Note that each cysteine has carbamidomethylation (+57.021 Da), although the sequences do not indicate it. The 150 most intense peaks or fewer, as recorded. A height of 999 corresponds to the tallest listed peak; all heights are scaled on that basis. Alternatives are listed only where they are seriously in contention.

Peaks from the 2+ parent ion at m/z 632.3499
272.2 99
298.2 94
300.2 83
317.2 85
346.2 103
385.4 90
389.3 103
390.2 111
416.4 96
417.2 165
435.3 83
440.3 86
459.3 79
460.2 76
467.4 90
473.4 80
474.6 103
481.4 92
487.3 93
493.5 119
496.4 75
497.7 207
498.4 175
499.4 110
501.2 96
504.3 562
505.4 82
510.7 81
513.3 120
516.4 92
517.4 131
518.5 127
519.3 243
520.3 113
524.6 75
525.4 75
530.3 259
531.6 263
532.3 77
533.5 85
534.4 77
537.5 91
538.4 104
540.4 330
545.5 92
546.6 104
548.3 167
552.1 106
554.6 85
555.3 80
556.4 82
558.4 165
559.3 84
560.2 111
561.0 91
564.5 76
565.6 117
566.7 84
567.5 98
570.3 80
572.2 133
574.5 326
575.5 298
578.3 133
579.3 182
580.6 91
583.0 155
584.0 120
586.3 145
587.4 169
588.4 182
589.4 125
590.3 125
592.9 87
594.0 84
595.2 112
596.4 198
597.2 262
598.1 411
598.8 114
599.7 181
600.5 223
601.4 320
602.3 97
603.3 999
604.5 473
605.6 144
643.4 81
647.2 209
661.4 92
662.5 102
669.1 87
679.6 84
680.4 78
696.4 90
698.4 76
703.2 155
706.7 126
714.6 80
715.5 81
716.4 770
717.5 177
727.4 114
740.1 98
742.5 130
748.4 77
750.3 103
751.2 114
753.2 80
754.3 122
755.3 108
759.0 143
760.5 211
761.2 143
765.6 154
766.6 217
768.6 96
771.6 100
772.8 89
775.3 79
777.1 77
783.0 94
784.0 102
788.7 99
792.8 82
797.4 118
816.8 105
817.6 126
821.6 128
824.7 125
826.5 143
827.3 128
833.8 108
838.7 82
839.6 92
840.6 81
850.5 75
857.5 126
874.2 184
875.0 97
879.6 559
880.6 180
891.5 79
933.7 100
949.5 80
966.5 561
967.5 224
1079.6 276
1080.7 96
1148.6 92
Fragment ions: 390.2 = y_3, 504.3 = y_4, 603.3 = y_5, 716.4 = y_6, 879.6 = y_7, 966.5 = y_8, 1079.6 = y_9, 540.4 = y_9++, 298.2 = b_3, 548.3 = b_5, 661.4 = b_6, 760.5 = b_7, 487.3 = y_4-NH3, 698.4 = y_6-H2O, 530.3 = b_5-H2O, 643.4 = b_6-H2O, 742.5 = b_7-H2O, 857.5 = b_8-NH3, 505.4 = y_4 isotope, 604.5 = y_5 isotope, 717.5 = y_6 isotope, 880.6 = y_7 isotope, 967.5 = y_8 isotope, 1080.7 = y_9 isotope
Putative peptide: LALSYLVNNEK (confident, 99%)
Formula: C57H94N14O18
Monoisotopic mass: 1262.6871 Da
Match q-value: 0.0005
Neutral mass: 1262.685 Da

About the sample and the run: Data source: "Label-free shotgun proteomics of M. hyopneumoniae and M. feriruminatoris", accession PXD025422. Organisms in this study: Mesomycoplasma hyopneumoniae 232 and Mycoplasma feriruminatoris. Recorded for this sample: strain: 232; material: cells; medium: Hayflick medium without glucose with 0.5% sodium pyruvate; time: 48 h growth. The protease here was trypsin. How were the spectra acquired? On LTQ Orbitrap Velos, using CID. MS2 resolution: low (0.5 m/z tolerance).